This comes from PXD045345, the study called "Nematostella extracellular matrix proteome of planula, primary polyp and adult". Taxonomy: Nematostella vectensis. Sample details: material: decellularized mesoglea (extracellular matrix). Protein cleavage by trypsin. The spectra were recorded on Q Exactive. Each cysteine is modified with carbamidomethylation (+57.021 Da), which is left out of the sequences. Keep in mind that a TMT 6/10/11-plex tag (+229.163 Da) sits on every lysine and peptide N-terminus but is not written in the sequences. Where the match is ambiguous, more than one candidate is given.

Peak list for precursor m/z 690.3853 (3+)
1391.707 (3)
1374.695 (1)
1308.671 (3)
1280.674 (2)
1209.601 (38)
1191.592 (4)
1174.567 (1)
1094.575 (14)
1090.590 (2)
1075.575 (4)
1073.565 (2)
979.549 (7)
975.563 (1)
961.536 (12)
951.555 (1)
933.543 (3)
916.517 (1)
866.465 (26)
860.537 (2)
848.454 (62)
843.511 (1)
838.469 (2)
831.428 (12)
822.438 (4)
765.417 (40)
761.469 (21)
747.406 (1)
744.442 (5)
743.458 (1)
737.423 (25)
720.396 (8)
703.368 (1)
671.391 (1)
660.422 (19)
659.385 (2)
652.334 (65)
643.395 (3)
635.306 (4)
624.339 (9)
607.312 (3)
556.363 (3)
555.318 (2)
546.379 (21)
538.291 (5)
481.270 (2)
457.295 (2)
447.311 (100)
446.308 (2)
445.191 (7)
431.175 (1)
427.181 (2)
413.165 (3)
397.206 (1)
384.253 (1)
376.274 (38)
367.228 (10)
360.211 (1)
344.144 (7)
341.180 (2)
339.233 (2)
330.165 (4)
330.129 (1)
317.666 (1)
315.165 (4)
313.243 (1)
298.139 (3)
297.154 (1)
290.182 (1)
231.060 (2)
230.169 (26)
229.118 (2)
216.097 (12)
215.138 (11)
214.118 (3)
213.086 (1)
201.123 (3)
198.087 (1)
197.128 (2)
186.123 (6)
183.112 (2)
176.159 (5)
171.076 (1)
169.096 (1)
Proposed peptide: HNGNITLDDVTNVAK
Est. probability: 99%
Also possible: none close
Elemental formula: C83[13C]8H151N23[15N]2O29
Calculated mass: 2068.1319 Da
Precursor error: +1.1 ppm
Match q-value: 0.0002
Observed mass: 2068.134 Da
Residues whose order the peaks leave open: none
Peak identities: 376.274 is y1 | 447.311 is y2 | 546.379 is y3 | 660.422 is y4 | 761.469 is y5 | 860.537 is y6 | 975.563 is y7 | 1090.590 is y8 | 367.228 is b1 | 481.270 is b2 | 538.291 is b3 | 652.334 is b4 | 765.417 is b5 | 866.465 is b6 | 979.549 is b7 | 1094.575 is b8 | 1209.601 is b9 | 1308.671 is b10 | 643.395 is y4-NH3 | 743.458 is y5-H2O | 744.442 is y5-NH3 | 843.511 is y6-NH3 | 1073.565 is y8-NH3 | 635.306 is b4-NH3 | 317.666 is b4-H2O(2+) | 747.406 is b5-H2O | 848.454 is b6-H2O | 961.536 is b7-H2O | 1191.592 is b9-H2O | 1391.707 is b11-H2O | 339.233 is a1 | 624.339 is a4 | 737.423 is a5 | 838.469 is a6 | 951.555 is a7 | 1280.674 is a10 | 183.112 is internal-VT-H2O | 186.123 is internal-NV-CO | 197.128 is internal-IT-H2O | 198.087 is internal-TN-H2O | 201.123 is internal-VT | 214.118 is internal-NV | 215.138 is internal-IT | 216.097 is internal-TN | 229.118 is internal-LD | 231.060 is internal-DD | 297.154 is internal-VTN-H2O | 315.165 is internal-VTN | 330.129 is internal-DDV | 330.165 is internal-TLD | 344.144 is internal-LDD | 431.175 is internal-DDVT | 445.191 is internal-TLDD | 230.169 is whole tag